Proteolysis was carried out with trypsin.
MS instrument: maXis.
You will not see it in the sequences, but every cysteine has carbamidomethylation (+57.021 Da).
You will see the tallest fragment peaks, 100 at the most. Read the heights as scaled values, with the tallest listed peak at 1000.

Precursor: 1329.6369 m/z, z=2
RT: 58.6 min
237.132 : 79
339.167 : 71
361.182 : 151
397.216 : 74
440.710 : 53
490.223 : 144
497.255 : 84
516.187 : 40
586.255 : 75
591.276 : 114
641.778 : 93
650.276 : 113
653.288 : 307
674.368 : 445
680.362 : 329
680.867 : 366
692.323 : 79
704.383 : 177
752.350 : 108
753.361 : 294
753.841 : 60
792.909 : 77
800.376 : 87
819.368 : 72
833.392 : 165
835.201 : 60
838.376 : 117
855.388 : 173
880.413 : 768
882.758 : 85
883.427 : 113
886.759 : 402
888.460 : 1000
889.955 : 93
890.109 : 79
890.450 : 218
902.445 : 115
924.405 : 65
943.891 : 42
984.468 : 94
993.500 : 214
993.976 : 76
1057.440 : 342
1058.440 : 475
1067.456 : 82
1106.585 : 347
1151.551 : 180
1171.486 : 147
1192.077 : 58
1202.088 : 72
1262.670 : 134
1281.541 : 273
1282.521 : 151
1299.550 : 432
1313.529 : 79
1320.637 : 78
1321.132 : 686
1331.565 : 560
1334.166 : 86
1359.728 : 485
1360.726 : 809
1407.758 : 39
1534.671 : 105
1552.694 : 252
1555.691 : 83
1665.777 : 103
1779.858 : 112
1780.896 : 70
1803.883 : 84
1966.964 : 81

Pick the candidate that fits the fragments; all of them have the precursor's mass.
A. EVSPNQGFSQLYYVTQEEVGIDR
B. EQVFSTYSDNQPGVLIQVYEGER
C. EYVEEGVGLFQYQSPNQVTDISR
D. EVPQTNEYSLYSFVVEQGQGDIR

B: EQVFSTYSDNQPGVLIQVYEGER.

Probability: 99%
Ion assignments:
b_3-H2O 339.167
y_3 361.182
y_4 490.223
b_5 591.276
y_5 653.288
y_12++ 680.362
y_12++ iso1 680.867
b_6 692.323
y_6 752.350
y_14-NH3++ 792.909
b_7 855.388
y_7 880.413
y_16++ 902.445
b_8-H2O 924.405
y_8 993.500
b_9 1057.440
y_9 1106.585
y_20++ 1151.551
b_10 1171.486
y_21-H2O++ 1192.077
y_11 1262.670
b_11-H2O 1281.541
b_11-NH3 1282.521
b_11 1299.550
precursor-H2O++ 1320.637
precursor-NH3++ 1321.132
y_12 1359.728
b_14-H2O 1534.671
b_14 1552.694
b_15 1665.777
y_16 1803.883
y_17 1966.964